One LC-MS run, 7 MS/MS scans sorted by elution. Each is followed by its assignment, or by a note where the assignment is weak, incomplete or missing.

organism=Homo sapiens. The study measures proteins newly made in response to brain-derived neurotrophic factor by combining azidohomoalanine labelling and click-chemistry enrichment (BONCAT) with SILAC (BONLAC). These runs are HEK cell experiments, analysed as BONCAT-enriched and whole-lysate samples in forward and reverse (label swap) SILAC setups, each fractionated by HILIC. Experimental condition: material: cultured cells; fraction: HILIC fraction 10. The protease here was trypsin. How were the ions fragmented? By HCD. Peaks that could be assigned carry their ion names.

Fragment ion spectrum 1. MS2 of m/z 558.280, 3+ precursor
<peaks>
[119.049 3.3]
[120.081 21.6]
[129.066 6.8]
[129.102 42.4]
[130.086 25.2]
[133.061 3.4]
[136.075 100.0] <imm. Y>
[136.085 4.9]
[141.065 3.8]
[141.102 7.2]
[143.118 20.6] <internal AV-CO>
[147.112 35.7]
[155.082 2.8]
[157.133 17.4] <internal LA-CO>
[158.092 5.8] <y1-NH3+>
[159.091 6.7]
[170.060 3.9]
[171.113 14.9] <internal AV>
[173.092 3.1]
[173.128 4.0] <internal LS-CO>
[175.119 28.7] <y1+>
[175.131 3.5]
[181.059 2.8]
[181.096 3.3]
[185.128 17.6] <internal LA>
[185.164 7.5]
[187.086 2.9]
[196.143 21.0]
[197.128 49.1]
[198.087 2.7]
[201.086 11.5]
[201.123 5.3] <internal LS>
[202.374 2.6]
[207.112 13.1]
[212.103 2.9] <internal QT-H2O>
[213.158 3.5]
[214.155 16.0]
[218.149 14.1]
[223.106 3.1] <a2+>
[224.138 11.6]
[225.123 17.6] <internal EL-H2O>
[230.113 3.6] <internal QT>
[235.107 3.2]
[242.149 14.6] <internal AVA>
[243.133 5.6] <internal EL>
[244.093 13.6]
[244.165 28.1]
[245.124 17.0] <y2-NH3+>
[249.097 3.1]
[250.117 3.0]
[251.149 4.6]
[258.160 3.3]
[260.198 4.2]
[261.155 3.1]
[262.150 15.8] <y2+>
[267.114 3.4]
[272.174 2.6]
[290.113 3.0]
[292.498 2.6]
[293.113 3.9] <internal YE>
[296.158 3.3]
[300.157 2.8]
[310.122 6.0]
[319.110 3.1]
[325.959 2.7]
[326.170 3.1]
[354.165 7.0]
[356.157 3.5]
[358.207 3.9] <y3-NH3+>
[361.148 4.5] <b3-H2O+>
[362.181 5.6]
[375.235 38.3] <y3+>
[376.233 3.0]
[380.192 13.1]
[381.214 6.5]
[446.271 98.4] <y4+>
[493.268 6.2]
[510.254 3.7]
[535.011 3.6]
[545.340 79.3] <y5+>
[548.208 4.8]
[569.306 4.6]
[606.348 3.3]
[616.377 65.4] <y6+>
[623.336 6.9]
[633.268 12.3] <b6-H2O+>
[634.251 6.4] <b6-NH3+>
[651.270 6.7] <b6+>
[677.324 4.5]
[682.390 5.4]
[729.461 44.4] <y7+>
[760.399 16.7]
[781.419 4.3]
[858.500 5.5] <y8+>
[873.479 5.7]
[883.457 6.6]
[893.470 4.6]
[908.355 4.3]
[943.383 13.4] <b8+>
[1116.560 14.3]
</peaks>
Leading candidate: YSQTGNYELAVALSR via the M+1 peak [90%]
Calculated monoisotopic mass: 1670.8264 Da; Source protein: Dolichyl-diphosphooligosaccharide--protein glycosyltransferase 48 kDa subunit (DDOST, P39656); Taxon: Homo sapiens; Precursor neutral mass: 1671.818 Da (M+1 peak)

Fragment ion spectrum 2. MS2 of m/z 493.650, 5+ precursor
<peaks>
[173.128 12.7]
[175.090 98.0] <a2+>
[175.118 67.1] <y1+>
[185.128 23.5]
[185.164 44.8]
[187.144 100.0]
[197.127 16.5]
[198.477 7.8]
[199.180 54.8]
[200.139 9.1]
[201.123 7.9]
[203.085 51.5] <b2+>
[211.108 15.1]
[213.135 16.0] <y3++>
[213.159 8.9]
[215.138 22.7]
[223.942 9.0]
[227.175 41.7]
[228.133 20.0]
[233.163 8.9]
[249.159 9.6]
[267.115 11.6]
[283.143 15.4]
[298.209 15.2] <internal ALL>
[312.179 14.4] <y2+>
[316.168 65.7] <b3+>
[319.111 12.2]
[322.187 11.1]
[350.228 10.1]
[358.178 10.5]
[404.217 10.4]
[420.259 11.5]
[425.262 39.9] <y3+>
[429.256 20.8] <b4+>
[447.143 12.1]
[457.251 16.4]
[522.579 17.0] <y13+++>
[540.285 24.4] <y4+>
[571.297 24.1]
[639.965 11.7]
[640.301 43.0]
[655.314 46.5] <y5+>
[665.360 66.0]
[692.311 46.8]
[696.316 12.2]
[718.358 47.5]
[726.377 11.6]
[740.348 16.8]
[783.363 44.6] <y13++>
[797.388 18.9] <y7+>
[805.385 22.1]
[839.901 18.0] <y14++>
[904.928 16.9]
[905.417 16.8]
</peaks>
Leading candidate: MALLVQELSSHRWDAADDIHR via the M+1 peak [90%]
Calculated monoisotopic mass: 2462.2125 Da; Source protein: Steroid receptor RNA activator 1 (SRA1, Q9HD15); Taxon: Homo sapiens; Precursor neutral mass: 2463.214 Da (M+1 peak)

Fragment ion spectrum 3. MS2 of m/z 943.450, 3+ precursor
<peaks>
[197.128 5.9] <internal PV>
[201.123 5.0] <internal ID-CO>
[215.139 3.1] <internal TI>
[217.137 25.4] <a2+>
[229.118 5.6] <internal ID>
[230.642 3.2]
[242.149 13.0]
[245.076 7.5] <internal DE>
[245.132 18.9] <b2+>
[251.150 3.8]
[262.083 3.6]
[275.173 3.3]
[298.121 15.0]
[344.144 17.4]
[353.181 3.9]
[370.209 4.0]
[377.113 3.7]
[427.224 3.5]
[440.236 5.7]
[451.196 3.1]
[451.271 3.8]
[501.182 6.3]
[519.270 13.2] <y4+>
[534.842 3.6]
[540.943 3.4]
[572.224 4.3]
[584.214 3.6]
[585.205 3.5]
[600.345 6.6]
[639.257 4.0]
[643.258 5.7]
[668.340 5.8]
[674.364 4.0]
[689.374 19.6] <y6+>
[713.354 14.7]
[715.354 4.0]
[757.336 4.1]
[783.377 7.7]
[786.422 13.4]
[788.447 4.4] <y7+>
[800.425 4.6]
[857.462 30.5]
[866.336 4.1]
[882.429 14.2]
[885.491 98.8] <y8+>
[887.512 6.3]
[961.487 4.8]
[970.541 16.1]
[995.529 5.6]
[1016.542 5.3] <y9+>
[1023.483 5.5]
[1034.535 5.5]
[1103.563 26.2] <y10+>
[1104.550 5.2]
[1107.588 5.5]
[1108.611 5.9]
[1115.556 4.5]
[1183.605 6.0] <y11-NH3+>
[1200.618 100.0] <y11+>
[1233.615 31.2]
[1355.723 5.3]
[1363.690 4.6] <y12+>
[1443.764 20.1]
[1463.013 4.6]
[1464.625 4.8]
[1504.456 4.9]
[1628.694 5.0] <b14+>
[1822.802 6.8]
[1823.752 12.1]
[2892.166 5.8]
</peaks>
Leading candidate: LMFDEN(+0.98)GKTIDEAYPSMPVGITGWR [80%] or LMFDENGKTIDEAYPSMPVGITGWR via the M+1 peak [10%]
A deamidated peptide is hard to tell from a heavier isotope of the unmodified one.
Source protein: Translation initiation factor IF-2, mitochondrial (MTIF2, P46199); Taxon: Homo sapiens; Precursor neutral mass: 2827.328 Da

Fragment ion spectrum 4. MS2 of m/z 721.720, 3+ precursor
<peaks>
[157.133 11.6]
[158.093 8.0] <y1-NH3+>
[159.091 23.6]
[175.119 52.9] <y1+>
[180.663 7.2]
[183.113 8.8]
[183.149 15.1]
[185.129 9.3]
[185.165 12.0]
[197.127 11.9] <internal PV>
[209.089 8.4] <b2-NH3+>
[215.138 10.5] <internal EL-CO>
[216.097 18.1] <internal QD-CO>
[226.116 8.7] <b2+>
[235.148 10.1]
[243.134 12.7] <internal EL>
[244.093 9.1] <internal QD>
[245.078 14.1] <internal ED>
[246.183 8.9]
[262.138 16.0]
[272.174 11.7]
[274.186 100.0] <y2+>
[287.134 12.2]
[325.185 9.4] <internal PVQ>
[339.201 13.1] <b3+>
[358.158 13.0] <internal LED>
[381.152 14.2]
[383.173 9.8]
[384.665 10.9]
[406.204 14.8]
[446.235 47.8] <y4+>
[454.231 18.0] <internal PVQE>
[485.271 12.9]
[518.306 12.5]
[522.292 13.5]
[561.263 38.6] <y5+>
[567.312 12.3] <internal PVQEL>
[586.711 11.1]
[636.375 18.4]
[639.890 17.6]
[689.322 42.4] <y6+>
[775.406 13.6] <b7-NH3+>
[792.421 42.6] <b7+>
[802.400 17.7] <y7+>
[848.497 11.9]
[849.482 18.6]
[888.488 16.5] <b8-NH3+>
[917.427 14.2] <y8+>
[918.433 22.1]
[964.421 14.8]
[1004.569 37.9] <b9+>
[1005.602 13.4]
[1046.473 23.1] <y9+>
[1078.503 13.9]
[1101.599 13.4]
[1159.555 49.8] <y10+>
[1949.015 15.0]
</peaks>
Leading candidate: QPIPVQELVLEDLQDGDVR [90%]
Calculated monoisotopic mass: 2162.1219 Da; Source protein: Neuroepithelial cell-transforming gene 1 protein (NET1, Q7Z628); Taxon: Homo sapiens; Precursor neutral mass: 2162.138 Da

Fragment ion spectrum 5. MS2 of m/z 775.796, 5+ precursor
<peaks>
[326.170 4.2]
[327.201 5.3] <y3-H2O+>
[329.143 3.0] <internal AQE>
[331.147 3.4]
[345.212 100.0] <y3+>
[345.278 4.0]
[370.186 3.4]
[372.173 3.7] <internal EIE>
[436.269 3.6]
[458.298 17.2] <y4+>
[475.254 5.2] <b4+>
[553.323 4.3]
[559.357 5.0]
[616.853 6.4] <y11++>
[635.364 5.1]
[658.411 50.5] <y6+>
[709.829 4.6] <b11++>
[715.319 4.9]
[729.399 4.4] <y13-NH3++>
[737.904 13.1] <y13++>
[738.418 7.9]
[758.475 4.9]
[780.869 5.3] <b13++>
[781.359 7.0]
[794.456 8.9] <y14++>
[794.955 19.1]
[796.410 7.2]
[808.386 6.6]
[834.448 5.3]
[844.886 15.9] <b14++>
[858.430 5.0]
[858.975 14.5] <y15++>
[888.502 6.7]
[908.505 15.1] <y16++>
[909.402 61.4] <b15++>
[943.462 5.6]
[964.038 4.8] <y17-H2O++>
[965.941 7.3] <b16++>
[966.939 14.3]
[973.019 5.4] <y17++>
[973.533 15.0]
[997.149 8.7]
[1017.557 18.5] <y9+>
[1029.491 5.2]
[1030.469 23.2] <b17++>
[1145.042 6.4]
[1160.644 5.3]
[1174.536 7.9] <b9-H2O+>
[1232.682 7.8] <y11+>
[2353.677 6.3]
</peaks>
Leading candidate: FIVDYC(+57.02)EKHPEAAQEIEVELELSKEMVSLLPTK [90%]
Calculated monoisotopic mass: 3873.9420 Da; Source protein: KIF-binding protein (KIFBP, Q96EK5); Taxon: Homo sapiens; Precursor neutral mass: 3873.944 Da

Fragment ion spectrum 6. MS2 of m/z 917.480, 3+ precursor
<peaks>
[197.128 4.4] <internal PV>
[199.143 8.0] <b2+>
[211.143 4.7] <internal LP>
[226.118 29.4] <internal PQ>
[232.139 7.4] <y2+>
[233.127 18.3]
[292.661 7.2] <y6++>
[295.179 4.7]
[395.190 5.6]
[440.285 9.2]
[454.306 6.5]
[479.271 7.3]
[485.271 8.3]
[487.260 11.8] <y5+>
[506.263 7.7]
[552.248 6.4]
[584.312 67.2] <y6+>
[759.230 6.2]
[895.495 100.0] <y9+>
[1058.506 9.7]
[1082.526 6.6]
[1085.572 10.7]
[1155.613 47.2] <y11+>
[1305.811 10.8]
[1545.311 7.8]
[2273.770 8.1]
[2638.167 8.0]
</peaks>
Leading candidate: VVLPVWLNFDGEPQPYPTLPPGTGR via the M+1 peak [45%] or VVLPVWLN(+0.98)FDGEPQPYPTLPPGTGR [30%] or VVLPVWLNFDGEPQ(+0.98)PYPTLPPGTGR [15%]
Source protein: von Hippel-Lindau disease tumor suppressor (VHL, P40337); Taxon: Homo sapiens; Precursor neutral mass: 2749.418 Da (M+1 peak)

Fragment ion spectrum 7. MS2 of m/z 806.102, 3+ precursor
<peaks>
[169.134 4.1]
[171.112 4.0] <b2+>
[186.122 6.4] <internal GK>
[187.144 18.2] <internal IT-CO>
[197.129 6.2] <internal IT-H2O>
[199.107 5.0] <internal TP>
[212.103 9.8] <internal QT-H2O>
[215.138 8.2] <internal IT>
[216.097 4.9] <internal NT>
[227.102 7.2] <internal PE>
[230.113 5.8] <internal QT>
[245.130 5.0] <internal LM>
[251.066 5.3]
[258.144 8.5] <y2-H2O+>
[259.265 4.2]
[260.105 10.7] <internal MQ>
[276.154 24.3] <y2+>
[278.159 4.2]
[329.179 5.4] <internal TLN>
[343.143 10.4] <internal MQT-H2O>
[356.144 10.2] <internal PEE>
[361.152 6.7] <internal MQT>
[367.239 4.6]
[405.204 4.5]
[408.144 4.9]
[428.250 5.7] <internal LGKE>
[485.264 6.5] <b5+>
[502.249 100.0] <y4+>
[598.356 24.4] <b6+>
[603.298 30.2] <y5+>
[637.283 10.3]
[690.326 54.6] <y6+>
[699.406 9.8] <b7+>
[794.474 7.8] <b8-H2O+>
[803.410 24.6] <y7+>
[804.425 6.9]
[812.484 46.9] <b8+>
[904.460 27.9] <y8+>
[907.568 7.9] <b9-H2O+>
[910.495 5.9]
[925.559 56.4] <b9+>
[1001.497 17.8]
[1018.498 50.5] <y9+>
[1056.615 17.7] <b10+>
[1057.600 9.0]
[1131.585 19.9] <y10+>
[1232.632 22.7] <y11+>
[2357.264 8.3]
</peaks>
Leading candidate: GLGKEITLLMQTLNTLSTPEEK [99%]
Calculated monoisotopic mass: 2415.2931 Da; Source protein: Alpha-taxilin (TXLNA, P40222); Taxon: Homo sapiens; Precursor neutral mass: 2415.284 Da